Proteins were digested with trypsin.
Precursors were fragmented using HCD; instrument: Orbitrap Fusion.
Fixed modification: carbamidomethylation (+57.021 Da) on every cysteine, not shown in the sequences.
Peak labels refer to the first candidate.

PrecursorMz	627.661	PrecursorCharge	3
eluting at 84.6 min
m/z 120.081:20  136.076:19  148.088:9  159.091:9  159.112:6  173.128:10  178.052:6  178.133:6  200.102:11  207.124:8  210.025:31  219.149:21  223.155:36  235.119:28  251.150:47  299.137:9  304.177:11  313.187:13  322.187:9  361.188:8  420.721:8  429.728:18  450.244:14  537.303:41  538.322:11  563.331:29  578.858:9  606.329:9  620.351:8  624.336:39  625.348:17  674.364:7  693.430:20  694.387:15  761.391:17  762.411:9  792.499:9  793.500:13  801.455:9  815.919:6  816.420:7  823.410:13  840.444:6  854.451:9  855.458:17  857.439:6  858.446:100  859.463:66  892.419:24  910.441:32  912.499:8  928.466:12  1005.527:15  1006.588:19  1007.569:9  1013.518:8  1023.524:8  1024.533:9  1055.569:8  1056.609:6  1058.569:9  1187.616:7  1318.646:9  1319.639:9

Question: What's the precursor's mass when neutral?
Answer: By the relation M = (m/z − 1.00728) × 3, M is 1879.961 Da.

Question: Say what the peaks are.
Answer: 537.303 [y5+]; 624.336 [y6+ +S]; 761.391 [y7+ +H]; 858.446 [y8+ +P]; 429.728 [y8++]; 1058.569 [y10+ +SI]; 1187.616 [y11+ +E]; 1318.646 [y12+ +M]; 815.919 [y15++ +AQL]; 251.150 [b2+ +HL]; 322.187 [b3+ +A]; 450.244 [b4+ +Q]; 563.331 [b5+ +L]; 823.410 [b7+ +ME]; 910.441 [b8+ +S]; 1023.524 [b9+ +I]; 606.329 [y6-H2O+]; 840.444 [y8-H2O+]; 420.721 [y8-H2O++]; 304.177 [b3-H2O+]; 1005.527 [b9-H2O+]; 223.155 [a2+]; 200.102 [int(AQ)]; 207.124 [int(PH-CO)]; 235.119 [int(PH)]; 313.187 [int(LAQ)]; 816.420 [y15++ isotope]; 1024.533 [b9+ isotope]; 1319.639 [y12+ isotope]

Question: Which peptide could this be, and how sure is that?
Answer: HLAQLMESIPHSPGPTR(+10) - probable